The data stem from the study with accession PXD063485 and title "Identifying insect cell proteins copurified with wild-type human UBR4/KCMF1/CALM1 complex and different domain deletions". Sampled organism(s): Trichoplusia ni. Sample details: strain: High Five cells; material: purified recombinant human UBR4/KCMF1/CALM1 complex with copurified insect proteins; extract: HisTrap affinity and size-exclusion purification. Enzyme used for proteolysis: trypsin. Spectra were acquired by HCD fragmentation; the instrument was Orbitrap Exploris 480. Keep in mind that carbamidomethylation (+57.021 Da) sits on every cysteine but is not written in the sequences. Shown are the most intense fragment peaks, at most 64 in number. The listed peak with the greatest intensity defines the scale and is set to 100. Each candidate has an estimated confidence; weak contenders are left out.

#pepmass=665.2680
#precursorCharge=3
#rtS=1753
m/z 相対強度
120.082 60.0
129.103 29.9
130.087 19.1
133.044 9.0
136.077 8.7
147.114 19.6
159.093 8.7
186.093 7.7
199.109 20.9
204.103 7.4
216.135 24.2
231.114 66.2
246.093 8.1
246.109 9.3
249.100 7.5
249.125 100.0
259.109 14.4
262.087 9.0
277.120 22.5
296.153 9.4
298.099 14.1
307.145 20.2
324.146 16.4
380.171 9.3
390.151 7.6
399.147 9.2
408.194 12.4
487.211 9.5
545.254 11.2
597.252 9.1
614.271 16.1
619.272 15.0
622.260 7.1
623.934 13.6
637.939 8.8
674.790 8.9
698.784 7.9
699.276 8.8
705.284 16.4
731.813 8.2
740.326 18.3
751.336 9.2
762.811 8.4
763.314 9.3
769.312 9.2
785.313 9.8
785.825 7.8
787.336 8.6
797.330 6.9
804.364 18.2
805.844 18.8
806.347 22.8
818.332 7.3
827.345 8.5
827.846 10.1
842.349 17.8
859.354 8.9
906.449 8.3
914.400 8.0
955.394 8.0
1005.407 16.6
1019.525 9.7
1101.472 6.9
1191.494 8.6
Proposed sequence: EFM(+15.99)NQHWYHCHTCK, secure
Modified residues: oxidation on M3 | Monoisotopic mass: 1992.7818 Da | Share of listed intensity explained: 50% | Bond coverage: 11 of 13 | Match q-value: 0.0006 | Protein: Protein purity of essence (LOC113494523, A0A7E5VK81) | Location: 1750-1763 | Protein's organism: Trichoplusia ni | Order not fixed by the main ion series: N4-H6
Explained peaks: 147.114 y1, 307.145 y2, 408.194 y3, 545.254 y4, 705.284 y5, 842.349 y6, 1005.407 y7, 1191.494 y8, 785.825 y11^2, 859.354 y12^2, 622.260 y13^3, 277.120 b2, 129.103 y1-H2O, 130.087 y1-NH3, 827.345 y12-CH4SO^2, 259.109 b2-H2O, 785.313 b6-H2O, 249.125 a2, 380.171 NQH internal, 399.147 CHT internal, 487.211 HWY internal, 120.082 Imm-F, 133.044 Imm-C(cam), 136.077 Imm-Y, 159.093 Imm-W, 827.846 y12-CH4SO^2 13C